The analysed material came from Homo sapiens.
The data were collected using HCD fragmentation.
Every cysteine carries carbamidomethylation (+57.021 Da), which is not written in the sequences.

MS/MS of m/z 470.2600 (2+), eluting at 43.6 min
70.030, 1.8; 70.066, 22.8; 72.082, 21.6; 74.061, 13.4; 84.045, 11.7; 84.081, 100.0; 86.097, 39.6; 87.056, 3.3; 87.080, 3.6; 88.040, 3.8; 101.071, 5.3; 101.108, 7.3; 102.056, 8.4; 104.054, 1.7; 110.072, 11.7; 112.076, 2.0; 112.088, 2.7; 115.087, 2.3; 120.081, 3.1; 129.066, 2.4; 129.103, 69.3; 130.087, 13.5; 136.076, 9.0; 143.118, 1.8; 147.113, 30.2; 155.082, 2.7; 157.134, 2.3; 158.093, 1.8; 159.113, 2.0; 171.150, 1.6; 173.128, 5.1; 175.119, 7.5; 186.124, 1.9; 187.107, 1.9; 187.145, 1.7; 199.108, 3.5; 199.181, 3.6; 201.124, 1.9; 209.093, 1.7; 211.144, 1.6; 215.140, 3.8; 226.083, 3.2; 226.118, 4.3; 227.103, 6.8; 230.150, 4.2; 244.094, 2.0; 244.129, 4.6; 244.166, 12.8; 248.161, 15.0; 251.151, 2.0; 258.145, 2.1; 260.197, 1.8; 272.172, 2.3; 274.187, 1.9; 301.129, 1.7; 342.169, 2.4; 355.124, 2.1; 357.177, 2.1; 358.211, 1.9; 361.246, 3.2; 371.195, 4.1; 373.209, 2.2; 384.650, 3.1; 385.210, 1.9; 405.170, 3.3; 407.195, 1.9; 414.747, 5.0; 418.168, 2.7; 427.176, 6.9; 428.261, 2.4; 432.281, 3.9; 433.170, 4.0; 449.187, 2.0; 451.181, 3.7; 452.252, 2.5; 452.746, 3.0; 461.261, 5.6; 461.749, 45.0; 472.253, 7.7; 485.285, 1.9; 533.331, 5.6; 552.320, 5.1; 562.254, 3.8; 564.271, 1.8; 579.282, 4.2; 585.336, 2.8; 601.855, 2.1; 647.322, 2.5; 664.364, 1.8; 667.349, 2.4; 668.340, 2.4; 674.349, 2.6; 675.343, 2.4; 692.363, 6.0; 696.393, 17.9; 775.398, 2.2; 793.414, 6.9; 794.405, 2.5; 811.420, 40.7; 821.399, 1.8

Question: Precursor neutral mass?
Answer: First m/z − 1.00728, then × 2: 938.505 Da.

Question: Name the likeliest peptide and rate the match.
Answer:
#1 KDYTALTK | 0.90

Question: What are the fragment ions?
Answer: imm K-NH3 = 84.081; y1-H2O = 129.103; parent-NH3(2+) = 461.749; y7 = 811.420; imm L/I = 86.097; y1 = 147.113; y6 = 696.393; y2 = 248.161; y1-NH3 = 130.087; imm T = 74.061; imm Y = 136.076; a1 = 101.108; b7 = 793.414; b2-NH3 = 227.103; b6 = 692.363; parent-H2O(2+) = 461.261; y5 = 533.331; b2 = 244.129; b2-H2O = 226.118; y2-H2O = 230.150; b5 = 579.282; y4 = 432.281; b5-NH3 = 562.254; imm D = 88.040; int(DYTA) = 451.181; y3 = 361.246; b6-H2O = 674.349; y7-NH3 = 794.405; b6-NH3 = 675.343; b7-H2O = 775.398; b3 = 407.195; a6 = 664.364

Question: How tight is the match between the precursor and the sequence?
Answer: m/z (calc) = 470.2609; error = -2.0 ppm.

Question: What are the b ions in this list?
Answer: b2, b3, b5, b6 and b7.

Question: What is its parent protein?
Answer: Transcriptional regulator ATRX (ATRX, P46100), residues 1818 to 1825.